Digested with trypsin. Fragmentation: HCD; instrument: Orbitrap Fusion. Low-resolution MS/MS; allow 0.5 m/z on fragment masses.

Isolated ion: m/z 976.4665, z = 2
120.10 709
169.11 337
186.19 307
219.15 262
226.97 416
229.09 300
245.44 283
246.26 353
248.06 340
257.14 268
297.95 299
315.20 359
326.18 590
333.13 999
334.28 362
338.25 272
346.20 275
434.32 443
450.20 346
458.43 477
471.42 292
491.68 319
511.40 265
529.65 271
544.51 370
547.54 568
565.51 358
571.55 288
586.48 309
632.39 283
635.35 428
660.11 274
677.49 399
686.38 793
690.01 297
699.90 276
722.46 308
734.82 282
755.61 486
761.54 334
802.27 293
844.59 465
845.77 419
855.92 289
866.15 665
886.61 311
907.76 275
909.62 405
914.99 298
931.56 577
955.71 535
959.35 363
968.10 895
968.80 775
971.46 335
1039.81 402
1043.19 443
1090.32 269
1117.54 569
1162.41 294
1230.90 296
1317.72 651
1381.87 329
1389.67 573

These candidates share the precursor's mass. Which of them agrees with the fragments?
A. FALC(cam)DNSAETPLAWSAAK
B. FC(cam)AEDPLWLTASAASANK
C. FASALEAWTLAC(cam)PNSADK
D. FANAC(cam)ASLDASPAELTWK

(D)
In terms of matched b and y ions, the counts are 1 for A, 1 for B, 4 for C and 11 for D.

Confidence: firm, 99%
Ion assignments: 333.13 [b3 or y2] | 1317.72 [y12] | 931.56 [y8] | 1117.54 [y10] | 547.54 [y4] | 844.59 [y7] | 434.32 [y3] | 635.35 [b6] | 315.20 [b3-18 or y2-18] | 722.46 [b7] | 1230.90 [y11] | 219.15 [b2]